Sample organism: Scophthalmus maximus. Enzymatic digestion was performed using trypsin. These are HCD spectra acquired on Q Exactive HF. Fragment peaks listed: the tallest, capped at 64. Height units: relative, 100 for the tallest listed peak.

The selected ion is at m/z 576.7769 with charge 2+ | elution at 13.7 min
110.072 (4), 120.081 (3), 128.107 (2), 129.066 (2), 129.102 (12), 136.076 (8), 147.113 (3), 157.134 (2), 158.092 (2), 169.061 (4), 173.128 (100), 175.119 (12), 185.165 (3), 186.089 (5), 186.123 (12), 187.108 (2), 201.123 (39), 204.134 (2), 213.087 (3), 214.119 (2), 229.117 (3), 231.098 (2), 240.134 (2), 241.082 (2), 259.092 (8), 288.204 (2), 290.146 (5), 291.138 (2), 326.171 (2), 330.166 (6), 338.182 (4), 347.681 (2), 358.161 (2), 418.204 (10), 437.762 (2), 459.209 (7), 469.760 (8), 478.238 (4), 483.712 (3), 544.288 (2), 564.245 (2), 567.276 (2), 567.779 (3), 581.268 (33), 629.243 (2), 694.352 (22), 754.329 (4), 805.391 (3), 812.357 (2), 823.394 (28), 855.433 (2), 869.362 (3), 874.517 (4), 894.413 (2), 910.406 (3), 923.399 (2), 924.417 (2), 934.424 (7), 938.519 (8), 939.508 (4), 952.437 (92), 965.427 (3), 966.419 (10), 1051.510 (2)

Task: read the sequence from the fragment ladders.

The neutral mass of the precursor (m/z 576.7769, 2+) is 1151.539 Da.

The y ladder begins at 19.018 (water plus a proton) and is read from the C-terminus:
y1 175.119: +156.101 = R
y2 290.146: +115.027 = D
y3 418.204: +128.058 = Q
y4 581.268: +163.064 = Y
y5 694.352: +113.084 = L/I
y6 823.394: +129.042 = E
y7 952.437: +129.043 = E
y8 1051.510: +99.073 = V
MH+ minus the last y ion: 101.04 = T

In the b series, reading runs from the N-terminus and begins at a proton (1.007):
b2 201.123: +200.116 = a gap, perhaps L/I + S, or T + V
b3 330.166: +129.043 = E
b4 459.209: +129.043 = E

The match is the peptide TVEEIYQDR. Its calculated mass is 1151.546 Da. These steps cannot tell L from I.

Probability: 90%
Fragment assignments: 175.12 y1+ +R | 290.15 y2+ +D | 418.20 y3+ +Q | 581.27 y4+ +Y | 291.14 y4++ | 694.35 y5+ +I | 347.68 y5++ | 823.39 y6+ +E | 952.44 y7+ +E | 1051.51 y8+ +V | 201.12 b2+ +TV | 330.17 b3+ +E | 459.21 b4+ +E | 158.09 y1-NH3+ | 564.25 y4-NH3+ | 805.39 y6-H2O+ | 934.42 y7-H2O+ | 173.13 a2+ | 567.78 precursor-H2O++ | 229.12 VE internal | 231.10 EE-CO internal | 241.08 EE-H2O internal | 259.09 EE internal | 358.16 VEE internal | 136.08 immonium Y